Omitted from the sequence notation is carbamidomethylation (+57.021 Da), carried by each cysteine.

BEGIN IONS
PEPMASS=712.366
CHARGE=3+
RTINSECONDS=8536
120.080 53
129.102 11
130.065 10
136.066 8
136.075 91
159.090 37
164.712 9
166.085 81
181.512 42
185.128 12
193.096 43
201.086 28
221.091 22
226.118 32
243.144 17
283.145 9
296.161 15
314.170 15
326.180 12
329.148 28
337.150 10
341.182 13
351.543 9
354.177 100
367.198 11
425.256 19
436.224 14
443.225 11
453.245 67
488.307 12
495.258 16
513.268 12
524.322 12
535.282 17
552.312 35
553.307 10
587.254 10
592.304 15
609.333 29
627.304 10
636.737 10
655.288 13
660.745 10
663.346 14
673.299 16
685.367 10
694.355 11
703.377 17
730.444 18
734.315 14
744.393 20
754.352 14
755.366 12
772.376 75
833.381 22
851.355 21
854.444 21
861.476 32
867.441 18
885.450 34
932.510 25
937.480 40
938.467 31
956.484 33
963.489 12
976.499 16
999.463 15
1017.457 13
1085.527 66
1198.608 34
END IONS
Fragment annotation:
* 166.085 = y1 +F
* 329.148 = y2 +Y
* 937.480 = y8
* 201.086 = b2 +EA
* 314.170 = b3 +L
* 513.268 = b5 +AQ
* 673.299 = b6 +C
* 772.376 = b7 +V
* 885.450 = b8 +L
* 956.484 = b9 +A
* 1085.527 = b10 +E
* 1198.608 = b11 +I
* 296.161 = b3-H2O
* 367.198 = b4-H2O
* 495.258 = b5-H2O
* 655.288 = b6-H2O
* 754.352 = b7-H2O
* 867.441 = b8-H2O
* 938.467 = b9-H2O
* 185.128 = int AL
* 193.096 = int GY-CO
* 221.091 = int GY
* 226.118 = int PQ
* 354.177 = int PQQ
* 453.245 = int PQQV
* 552.312 = int PQQVV
* 609.333 = int PQQVVG
* 120.080 = imm. F
* 136.075 = imm. Y
Candidate sequences:
1. EALAQCVLAEIPQQVVGYF	99%
Mods: only the fixed ones
Monoisotopic mass: 2134.0769 Da
Explained intensity: 63%
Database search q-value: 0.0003
Organism: Homo sapiens
Measured neutral mass: 2134.076 Da
Specificity: one end was not made by the enzyme

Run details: This one is from Homo sapiens. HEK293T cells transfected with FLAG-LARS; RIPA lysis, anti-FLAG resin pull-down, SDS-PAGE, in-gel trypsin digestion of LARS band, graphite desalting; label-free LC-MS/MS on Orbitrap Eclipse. Recorded for this sample: strain: HEK293T; material: cells; genotype: overexpression of FLAG-tagged LARS; extract: anti-FLAG affinity purification, in-gel digest of LARS band. Protease for the digest: trypsin. Run on Orbitrap Eclipse.